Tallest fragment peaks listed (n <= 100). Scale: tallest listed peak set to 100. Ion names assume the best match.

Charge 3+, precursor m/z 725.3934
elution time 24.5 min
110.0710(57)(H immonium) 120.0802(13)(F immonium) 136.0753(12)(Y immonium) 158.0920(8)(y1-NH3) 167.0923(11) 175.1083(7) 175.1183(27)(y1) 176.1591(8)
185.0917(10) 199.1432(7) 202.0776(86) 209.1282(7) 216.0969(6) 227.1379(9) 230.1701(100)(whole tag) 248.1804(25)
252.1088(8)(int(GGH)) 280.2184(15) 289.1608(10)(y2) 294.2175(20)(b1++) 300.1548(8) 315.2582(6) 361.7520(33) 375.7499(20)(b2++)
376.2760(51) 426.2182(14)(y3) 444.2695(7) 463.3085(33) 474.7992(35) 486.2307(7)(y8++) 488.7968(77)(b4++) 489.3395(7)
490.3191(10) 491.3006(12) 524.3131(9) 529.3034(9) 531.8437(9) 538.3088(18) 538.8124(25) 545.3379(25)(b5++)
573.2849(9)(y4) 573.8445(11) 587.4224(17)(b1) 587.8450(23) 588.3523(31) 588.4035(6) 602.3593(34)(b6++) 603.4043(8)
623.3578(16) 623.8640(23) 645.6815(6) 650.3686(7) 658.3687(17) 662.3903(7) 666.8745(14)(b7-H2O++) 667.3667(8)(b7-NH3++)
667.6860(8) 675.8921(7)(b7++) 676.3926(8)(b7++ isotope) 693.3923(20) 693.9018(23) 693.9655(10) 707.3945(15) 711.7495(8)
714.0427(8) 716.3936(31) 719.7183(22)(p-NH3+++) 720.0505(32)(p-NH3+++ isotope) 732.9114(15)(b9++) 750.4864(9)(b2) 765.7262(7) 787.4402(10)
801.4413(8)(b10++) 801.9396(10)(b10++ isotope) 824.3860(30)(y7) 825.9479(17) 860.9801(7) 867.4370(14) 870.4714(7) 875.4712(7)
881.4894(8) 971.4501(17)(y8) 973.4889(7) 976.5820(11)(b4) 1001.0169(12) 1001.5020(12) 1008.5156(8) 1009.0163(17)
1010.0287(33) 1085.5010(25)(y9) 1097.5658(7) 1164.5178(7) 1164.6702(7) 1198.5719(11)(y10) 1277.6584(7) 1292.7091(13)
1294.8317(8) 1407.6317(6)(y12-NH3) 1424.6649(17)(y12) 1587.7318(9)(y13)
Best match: (tmt)-K(tmt)YPEINFGGHFHNR, probability 99%
Calculated monoisotopic mass: 2173.1587 Da
Precursor error: -0.1 ppm
Explained intensity: 43%
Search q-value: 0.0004
Source protein: Hydroxymethylglutaryl-CoA lyase (EG352_15390, A0A1Z3W6E8)
Precursor neutral mass: 2173.158 Da
Termini: one end was not made by the enzyme
Residues the ladder does not order: P3-E4

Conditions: Sample: Chryseobacterium sp. P567. The sample: strain: WX1; material: cells; time: 24 h; medium: doxycycline degradation medium. Peptides were generated by digestion with trypsin. The instrument was Orbitrap Exploris 480, and the fragmentation method was HCD.